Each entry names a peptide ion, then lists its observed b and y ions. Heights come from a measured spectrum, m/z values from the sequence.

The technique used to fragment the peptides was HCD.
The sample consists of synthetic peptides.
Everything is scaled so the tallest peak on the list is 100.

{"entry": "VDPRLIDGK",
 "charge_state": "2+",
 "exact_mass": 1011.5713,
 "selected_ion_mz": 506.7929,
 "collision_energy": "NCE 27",
 "peak_mz": [399.745, 204.134, 809.452, 798.483, 147.113, 215.103, 866.473],
 "intensity": [100, 15, 4, 3, 2, 1, 1],
 "assignment": ["y7++", "y2+", "b7+", "y7+", "y1+", "b2+", "b8+"]}

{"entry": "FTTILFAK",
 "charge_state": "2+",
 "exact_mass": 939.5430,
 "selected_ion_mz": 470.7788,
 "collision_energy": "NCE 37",
 "peak_mz": [365.218, 218.150, 478.302, 147.113, 692.434, 591.386, 249.123, 793.482, 463.255, 576.339, 350.171],
 "intensity": [100, 77, 76, 48, 38, 23, 19, 17, 2, 2, 1],
 "assignment": ["y3+", "y2+", "y4+", "y1+", "y6+", "y5+", "b2+", "y7+", "b4+", "b5+", "b3+"]}

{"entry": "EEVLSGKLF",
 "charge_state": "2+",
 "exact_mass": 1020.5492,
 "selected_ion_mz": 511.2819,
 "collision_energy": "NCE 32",
 "peak_mz": [551.319, 259.092, 664.403, 464.287, 166.086, 358.161, 763.471, 279.170, 407.265, 332.705, 856.477, 471.245, 558.277, 743.393],
 "intensity": [100, 91, 56, 36, 24, 23, 23, 12, 12, 5, 3, 2, 1, 1],
 "assignment": ["y5+", "b2+", "y6+", "y4+", "y1+", "b3+", "y7+", "y2+", "y3+", "y6++", "b8+", "b4+", "b5+", "b7+"]}

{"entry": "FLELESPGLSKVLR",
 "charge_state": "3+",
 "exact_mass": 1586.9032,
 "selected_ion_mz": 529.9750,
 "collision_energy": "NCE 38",
 "peak_mz": [435.282, 869.557, 478.798, 602.398, 261.160, 956.589, 772.504, 1085.631, 715.482, 175.119, 387.271, 515.366, 386.756, 288.203, 390.202, 543.319, 599.861, 358.245, 664.383, 301.703, 1198.715],
 "intensity": [100, 81, 44, 40, 33, 32, 31, 19, 15, 14, 14, 14, 12, 7, 7, 6, 6, 5, 4, 2, 2],
 "assignment": ["y8++", "y8+", "y9++", "y5+", "b2+", "y9+", "y7+", "y10+", "y6+", "y1+", "y3+", "y4+", "y7++", "y2+", "b3+", "y10++", "y11++", "y6++", "y12++", "y5++", "y11+"]}

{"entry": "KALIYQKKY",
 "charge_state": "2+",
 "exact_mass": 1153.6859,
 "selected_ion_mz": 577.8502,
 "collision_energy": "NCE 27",
 "peak_mz": [487.313, 845.524, 310.176, 955.561, 1026.598, 842.477, 426.307, 182.081, 313.223, 717.429, 438.271, 200.139, 478.284, 513.803, 589.371, 566.330, 973.619],
 "intensity": [100, 40, 30, 30, 30, 23, 18, 16, 12, 12, 10, 9, 9, 9, 8, 7, 3],
 "assignment": ["b8++", "b7+", "y2+", "y7+", "y8+", "y6+", "b4+", "y1+", "b3+", "b6+", "y3+", "b2+", "y7++", "y8++", "b5+", "y4+", "b8+"]}

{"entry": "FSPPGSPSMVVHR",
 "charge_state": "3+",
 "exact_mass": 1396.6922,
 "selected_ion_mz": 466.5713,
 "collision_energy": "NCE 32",
 "peak_mz": [411.246, 582.303, 533.777, 510.315, 312.178, 825.440, 175.119, 413.224, 235.108, 641.355, 969.493, 1066.546, 728.387, 456.740, 255.661, 206.127, 912.472, 485.250, 156.593, 321.181],
 "intensity": [100, 95, 85, 64, 47, 46, 41, 31, 29, 25, 24, 24, 19, 14, 13, 12, 10, 8, 5, 3],
 "assignment": ["y3+", "y11++", "y10++", "y4+", "y2+", "y7+", "y1+", "y7++", "b2+", "y5+", "y9+", "y10+", "y6+", "y8++", "y4++", "y3++", "y8+", "y9++", "y2++", "y5++"]}

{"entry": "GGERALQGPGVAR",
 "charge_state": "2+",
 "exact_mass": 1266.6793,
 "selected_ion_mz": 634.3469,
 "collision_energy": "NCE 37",
 "peak_mz": [556.320, 175.119, 684.379, 868.500, 797.463, 512.804, 923.469, 712.374, 499.299, 769.395, 400.194, 1093.575, 1022.538, 246.156, 584.315, 462.238, 115.050, 244.093, 471.231, 385.201, 402.246, 433.728, 511.773, 577.325, 345.224, 605.836, 547.291, 866.448],
 "intensity": [100, 83, 76, 74, 59, 49, 44, 43, 33, 33, 29, 28, 21, 17, 16, 15, 8, 8, 8, 4, 4, 4, 4, 4, 3, 2, 1, 1],
 "assignment": ["y6+", "y1+", "y7+", "y9+", "y8+", "y10++", "b10+", "b7+", "y5+", "b8+", "b4+", "b12+", "b11+", "y2+", "b6+", "b10++", "b2+", "b3+", "b5+", "b8++", "y4+", "b9++", "b11++", "y11++", "y3+", "y12++", "b12++", "b9+"]}

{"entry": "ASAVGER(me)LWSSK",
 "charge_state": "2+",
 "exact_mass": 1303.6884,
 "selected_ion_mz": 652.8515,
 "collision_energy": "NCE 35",
 "peak_mz": [976.521, 234.145, 147.113, 1075.589, 230.114, 573.817, 617.333, 159.076, 321.177, 538.298, 984.526, 1146.627, 1071.558, 798.447, 507.256, 488.764, 620.340, 790.457, 919.500, 1158.590, 685.363, 1233.659],
 "intensity": [100, 39, 35, 32, 28, 27, 27, 26, 26, 23, 20, 19, 15, 14, 11, 10, 6, 5, 5, 5, 4, 3],
 "assignment": ["y8+", "y2+", "y1+", "y9+", "b3+", "y10++", "y11++", "b2+", "y3+", "y9++", "b9+", "y10+", "b10+", "b8+", "y4+", "y8++", "y5+", "y6+", "y7+", "b11+", "b7+", "y11+"]}

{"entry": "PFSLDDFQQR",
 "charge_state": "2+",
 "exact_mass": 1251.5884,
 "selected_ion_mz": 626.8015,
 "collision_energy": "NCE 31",
 "peak_mz": [1008.474, 245.128, 808.358, 1155.543, 332.160, 693.331, 921.442, 578.305, 175.119, 560.271, 431.236, 303.178, 675.298, 445.245, 461.225],
 "intensity": [100, 43, 40, 36, 27, 24, 24, 23, 8, 7, 6, 5, 4, 3, 1],
 "assignment": ["y8+", "b2+", "y6+", "y9+", "b3+", "y5+", "y7+", "y4+", "y1+", "b5+", "y3+", "y2+", "b6+", "b4+", "y7++"]}

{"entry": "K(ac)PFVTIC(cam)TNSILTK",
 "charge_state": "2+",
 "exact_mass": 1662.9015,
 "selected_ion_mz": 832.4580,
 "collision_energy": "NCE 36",
 "peak_mz": [415.234, 268.166, 1150.614, 248.160, 936.482, 147.113, 361.245, 514.302, 1249.682, 776.451, 1049.566, 561.361, 474.329, 728.434, 595.797, 675.404, 1396.750, 615.350, 1493.803, 888.465, 989.512, 1190.587, 444.736],
 "intensity": [100, 36, 29, 28, 25, 24, 22, 19, 14, 12, 12, 11, 8, 8, 7, 7, 7, 6, 4, 3, 2, 2, 1],
 "assignment": ["b3+", "b2+", "y10+", "y2+", "y8+", "y1+", "y3+", "b4+", "y11+", "y7+", "y9+", "y5+", "y4+", "b6+", "b10++", "y6+", "y12+", "b5+", "y13+", "b7+", "b8+", "b10+", "b7++"]}

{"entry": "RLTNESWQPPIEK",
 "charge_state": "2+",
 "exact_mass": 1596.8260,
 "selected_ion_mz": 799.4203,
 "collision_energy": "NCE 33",
 "peak_mz": [1015.496, 583.345, 887.437, 486.292, 701.358, 276.155, 614.326, 147.113, 1322.685, 508.251, 1451.728, 556.778, 389.239, 444.222, 557.282, 726.367, 1112.548],
 "intensity": [100, 94, 19, 17, 14, 12, 10, 9, 7, 6, 6, 4, 3, 3, 2, 2, 1],
 "assignment": ["b8+", "y5+", "b7+", "y4+", "b6+", "y2+", "b5+", "y1+", "b11+", "b8++", "b12+", "b9++", "y3+", "b7++", "y9++", "b12++", "b9+"]}

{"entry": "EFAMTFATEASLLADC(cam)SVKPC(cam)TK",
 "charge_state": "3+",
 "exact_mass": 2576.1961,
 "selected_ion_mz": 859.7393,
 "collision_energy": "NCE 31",
 "peak_mz": [505.244, 1165.534, 277.118, 633.339, 348.155, 890.434, 1278.618, 1094.497, 147.113, 979.470, 1478.734, 925.953, 1050.011, 839.911, 1549.771, 696.355, 775.389, 739.871, 1391.702],
 "intensity": [100, 62, 49, 39, 36, 36, 34, 28, 27, 24, 23, 21, 20, 14, 14, 13, 13, 12, 11],
 "assignment": ["y4+", "y10+", "b2+", "y5+", "b3+", "y16++", "y11+", "y9+", "y1+", "y8+", "y13+", "y17++", "y19++", "y15++", "y14+", "y12++", "y14++", "y13++", "y12+"]}

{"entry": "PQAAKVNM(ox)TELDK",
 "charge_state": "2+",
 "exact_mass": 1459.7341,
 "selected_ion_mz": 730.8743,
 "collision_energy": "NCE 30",
 "peak_mz": [226.119, 297.156, 1235.630, 682.348, 262.140, 368.193, 965.461, 657.822, 1164.593, 375.224, 147.113, 866.392, 1093.556, 618.319, 496.288, 543.766, 595.356, 600.308],
 "intensity": [100, 58, 53, 45, 38, 38, 29, 27, 27, 26, 25, 22, 22, 19, 15, 14, 14, 8],
 "assignment": ["b2+", "b3+", "y11+", "y12++", "y2+", "b4+", "y8+", "b12++", "y10+", "y3+", "y1+", "y7+", "y9+", "y11++", "b5+", "b10++", "b6+", "b11++"]}

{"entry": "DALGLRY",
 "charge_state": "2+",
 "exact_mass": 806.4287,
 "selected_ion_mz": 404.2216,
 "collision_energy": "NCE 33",
 "peak_mz": [508.288, 621.372, 187.071, 451.266, 182.081, 338.182, 311.190],
 "intensity": [100, 56, 17, 8, 4, 3, 2],
 "assignment": ["y4+", "y5+", "b2+", "y3+", "y1+", "y2+", "y5++"]}